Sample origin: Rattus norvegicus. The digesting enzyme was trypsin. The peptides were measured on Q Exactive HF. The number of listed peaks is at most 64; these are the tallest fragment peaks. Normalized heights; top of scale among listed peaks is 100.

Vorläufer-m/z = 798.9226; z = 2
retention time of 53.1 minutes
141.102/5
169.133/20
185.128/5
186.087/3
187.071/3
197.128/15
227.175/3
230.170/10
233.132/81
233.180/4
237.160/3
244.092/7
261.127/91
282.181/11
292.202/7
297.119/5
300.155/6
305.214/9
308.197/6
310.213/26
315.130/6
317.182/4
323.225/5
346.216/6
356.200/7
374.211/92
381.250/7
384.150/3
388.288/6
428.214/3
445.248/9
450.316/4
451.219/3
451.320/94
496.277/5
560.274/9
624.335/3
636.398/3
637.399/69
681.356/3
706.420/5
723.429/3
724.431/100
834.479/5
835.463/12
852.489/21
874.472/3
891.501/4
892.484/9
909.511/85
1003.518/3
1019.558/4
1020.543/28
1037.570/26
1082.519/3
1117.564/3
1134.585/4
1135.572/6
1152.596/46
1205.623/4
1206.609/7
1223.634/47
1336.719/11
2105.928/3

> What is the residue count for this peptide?
Residues: 11.

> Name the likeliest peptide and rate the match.
M[Oxidation]LLADQGQSWK[TMTpro] (almost certain)

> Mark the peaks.
185.13 → int(LA)
186.09 → int(QG)
187.07 → int(AD)
197.13 → b2-CH4SO
227.18 → int(LL)
233.13 → a2
244.09 → int(DQ)
261.13 → b2
300.16 → int(LAD)
305.21 → tag ion
310.21 → b3-CH4SO
315.13 → int(ADQ)
346.22 → a3
356.20 → b3-H2O
374.21 → b3
381.25 → b4-CH4SO
428.21 → int(LADQ)
445.25 → b4
451.32 → y1
496.28 → b5-CH4SO
560.27 → b5
624.34 → b6-CH4SO
637.40 → y2
681.36 → b7-CH4SO
706.42 → y3-H2O
724.43 → y3
834.48 → y4-H2O
835.46 → y4-NH3
852.49 → y4
891.50 → y5-H2O
892.48 → y5-NH3
909.51 → y5
1019.56 → y6-H2O
1020.54 → y6-NH3
1037.57 → y6
1082.52 → b10-CH4SO
1134.59 → y7-H2O
1135.57 → y7-NH3
1152.60 → y7
1205.62 → y8-H2O
1206.61 → y8-NH3
1223.63 → y8
1336.72 → y9

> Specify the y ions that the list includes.
y1, y2, y3, y4, y5, y6, y7, y8 and y9.